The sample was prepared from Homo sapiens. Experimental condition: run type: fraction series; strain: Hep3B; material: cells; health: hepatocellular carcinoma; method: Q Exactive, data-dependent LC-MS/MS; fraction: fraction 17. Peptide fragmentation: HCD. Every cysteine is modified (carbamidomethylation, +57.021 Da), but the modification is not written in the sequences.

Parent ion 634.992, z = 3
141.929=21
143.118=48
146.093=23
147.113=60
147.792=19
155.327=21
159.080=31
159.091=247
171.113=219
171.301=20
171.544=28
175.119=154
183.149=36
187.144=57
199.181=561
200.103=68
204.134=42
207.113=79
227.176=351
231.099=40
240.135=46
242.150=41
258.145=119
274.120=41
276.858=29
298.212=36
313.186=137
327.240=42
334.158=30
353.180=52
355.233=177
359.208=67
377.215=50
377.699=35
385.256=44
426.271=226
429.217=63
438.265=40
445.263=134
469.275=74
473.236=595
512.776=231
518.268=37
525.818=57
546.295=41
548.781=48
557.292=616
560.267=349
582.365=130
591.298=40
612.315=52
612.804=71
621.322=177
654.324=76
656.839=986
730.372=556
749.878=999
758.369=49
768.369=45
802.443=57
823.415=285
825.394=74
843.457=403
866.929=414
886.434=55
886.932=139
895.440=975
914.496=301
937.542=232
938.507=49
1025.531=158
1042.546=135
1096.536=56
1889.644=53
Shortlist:
#1 IGSFWAQPLQNTDNRR (prob. 99%)
PTMs: none
Matched intensity: 49%
Backbone bonds with an ion: 9 of 15
Source protein: EH domain-containing protein 4 (EHD4, Q9H223)
Location: 257-272
Protein's organism: Homo sapiens
Measured neutral mass: 1901.954 Da
Residues whose order the peaks leave open: P8-D13, N14-R15
Annotation:
y12 2+ 749.878
y11 2+ 656.839
y15 2+ 895.440
y9 2+ 557.292
y14 2+ 866.929
y13 2+ 823.415
immonium W 159.091
b2 171.113
y10 2+ 621.322
y1 175.119
y15-NH3 2+ 886.932
y3 445.263
b3 258.145
y10-NH3 2+ 612.804
int. AQ 200.103
y15-H2O 2+ 886.434
y10-H2O 2+ 612.315
y9-NH3 2+ 548.781
a2 143.118
b3-H2O 240.135
int. LQ 242.150
b5 591.298
int. FW 334.158